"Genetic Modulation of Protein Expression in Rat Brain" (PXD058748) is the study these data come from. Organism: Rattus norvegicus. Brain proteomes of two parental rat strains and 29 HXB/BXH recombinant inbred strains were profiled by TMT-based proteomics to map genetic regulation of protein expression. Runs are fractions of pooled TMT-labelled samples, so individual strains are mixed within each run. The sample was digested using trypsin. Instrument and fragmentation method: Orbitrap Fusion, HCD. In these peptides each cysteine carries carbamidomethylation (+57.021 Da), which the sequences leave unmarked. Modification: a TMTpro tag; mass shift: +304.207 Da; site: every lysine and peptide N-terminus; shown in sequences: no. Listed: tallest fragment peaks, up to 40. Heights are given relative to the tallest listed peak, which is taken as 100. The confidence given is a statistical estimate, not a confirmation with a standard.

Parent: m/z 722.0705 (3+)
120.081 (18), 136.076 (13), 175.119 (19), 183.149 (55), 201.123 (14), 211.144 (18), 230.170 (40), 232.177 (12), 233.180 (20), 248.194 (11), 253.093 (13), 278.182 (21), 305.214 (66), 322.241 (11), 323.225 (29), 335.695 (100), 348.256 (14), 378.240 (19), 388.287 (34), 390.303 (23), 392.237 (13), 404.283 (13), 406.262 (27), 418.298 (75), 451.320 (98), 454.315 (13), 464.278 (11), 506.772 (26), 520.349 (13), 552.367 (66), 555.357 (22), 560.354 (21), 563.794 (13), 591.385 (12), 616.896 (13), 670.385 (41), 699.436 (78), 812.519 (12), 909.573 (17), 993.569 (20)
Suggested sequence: IHDINDNEPIFTK
Conf.: high
Calculated monoisotopic mass: 2163.1821 Da
Precursor error: +3.5 ppm
Share of listed intensity explained: 67%
Cleavages seen: 11 of 12
Species: Rattus norvegicus
Ion assignments: [(335.695, "b3++"), (451.320, "y1"), (699.436, "y3"), (418.298, "b1"), (305.214, "intact tag"), (552.367, "y2"), (183.149, "int(PI-CO)"), (670.385, "b3"), (506.772, "b6++"), (390.303, "a1"), (555.357, "b2"), (278.182, "b2++"), (120.081, "F immonium"), (211.144, "int(PI)"), (909.573, "y5"), (563.794, "b7++"), (253.093, "int(HD)"), (392.237, "b4++"), (812.519, "y4")]